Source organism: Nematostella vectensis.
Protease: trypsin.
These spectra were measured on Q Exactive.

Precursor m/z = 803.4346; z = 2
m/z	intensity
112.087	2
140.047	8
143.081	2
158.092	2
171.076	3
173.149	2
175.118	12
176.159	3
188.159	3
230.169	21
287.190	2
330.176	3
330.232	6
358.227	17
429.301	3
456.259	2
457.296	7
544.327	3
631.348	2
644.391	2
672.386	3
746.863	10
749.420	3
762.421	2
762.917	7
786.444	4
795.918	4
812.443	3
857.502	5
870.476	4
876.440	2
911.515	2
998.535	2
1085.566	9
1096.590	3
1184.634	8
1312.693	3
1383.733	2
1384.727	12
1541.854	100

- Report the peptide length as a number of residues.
  A total of 13 residues.

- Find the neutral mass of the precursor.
  Applying (m/z − 1.00728) × 2 yields 1604.855 Da.

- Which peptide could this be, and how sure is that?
  (tmt)-QVSQGM(ox)VGQVTAR
Confidence: confident

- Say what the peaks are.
  112.087 is Imm-R-NH3, 158.092 is y1-NH3+, 175.118 is y1+, 230.169 is whole tag, 330.176 is y3-NH3+, 330.232 is a1+, 358.227 is b1+, 429.301 is a2+, 457.296 is b2+, 544.327 is b3+, 631.348 is y6+, 644.391 is a4+, 672.386 is b4+, 812.443 is b6-CH4SO+, 870.476 is y9-CH4SO+, 876.440 is b6+, 911.515 is b7-CH4SO+, 998.535 is y10-CH4SO+, 1085.566 is y11-CH4SO+, 1096.590 is b9-CH4SO+, 1184.634 is y12-CH4SO+

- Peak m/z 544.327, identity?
  At m/z 544.327: b3+, corresponding to the first 3 residues (QVS), charge 1+.

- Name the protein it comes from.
  RuvB-like helicase (NEMVEDRAFT_v1g243663, A7S8Z2), residues 40 to 52 (other genes whose proteins hold it: 1).

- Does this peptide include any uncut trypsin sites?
  None present.